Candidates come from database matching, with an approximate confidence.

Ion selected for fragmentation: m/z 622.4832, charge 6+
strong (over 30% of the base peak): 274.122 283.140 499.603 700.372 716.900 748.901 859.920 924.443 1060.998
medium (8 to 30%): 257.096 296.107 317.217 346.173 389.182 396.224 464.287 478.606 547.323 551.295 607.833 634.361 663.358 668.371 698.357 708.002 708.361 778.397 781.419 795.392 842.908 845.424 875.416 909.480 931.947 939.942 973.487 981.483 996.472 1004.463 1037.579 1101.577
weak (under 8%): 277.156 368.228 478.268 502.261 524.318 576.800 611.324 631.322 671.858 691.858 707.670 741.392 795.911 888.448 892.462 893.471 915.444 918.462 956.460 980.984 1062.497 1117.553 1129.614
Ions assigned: b2 = 274.122, internal-YL = 277.156, internal-PGQ = 283.140, y3 = 317.217, internal-PQY = 389.182, internal-LPGQ = 396.224, y4 = 464.287, y13+++ = 499.603, internal-PGQLK = 524.318, y5-CH4SO = 547.323, y9++ = 551.295, y10++ = 607.833, y5 = 611.324, y6-CH4SO = 634.361, y11-NH3++ = 663.358, y12-CH4SO++ = 668.371, y11++ = 671.858, y12-NH3++ = 691.858, y6 = 698.357, y12++ = 700.372, b17+++ = 707.670, b17+++ isotope = 708.002, y13-CH4SO++ = 716.900, y13++ = 748.901, y7-CH4SO = 781.419, y7 = 845.424, b14++ = 875.416, y8-CH4SO = 909.480, b15++ = 931.947, y8-NH3 = 956.460, y8 = 973.487, b16++ = 996.472, y9-CH4SO = 1037.579, b17++ = 1060.998, y9 = 1101.577, b18++ = 1117.553
Call: LC(cam)YSSDHEKLKPQYLEELPGQLKQFSM(ox)FLGK (confident)
PTMs: carbamidomethylation on C2 and oxidation on M27 | Elemental formula: C169H261N41O50S2 | Calculated monoisotopic mass: 3728.8582 Da | Error: -0.7 ppm | Bonds covered: 16 of 30 | Order not fixed by the main ion series: L1-C2, Y3-Y14, L29-K31

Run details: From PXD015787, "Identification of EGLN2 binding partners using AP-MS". The sample derives from Homo sapiens. Conditions of this sample: material: cell lysate GST pull-down; extract: GST affinity purification, tryptic peptides. Digestion: trypsin. The instrument was Q Exactive, and the fragmentation method was HCD.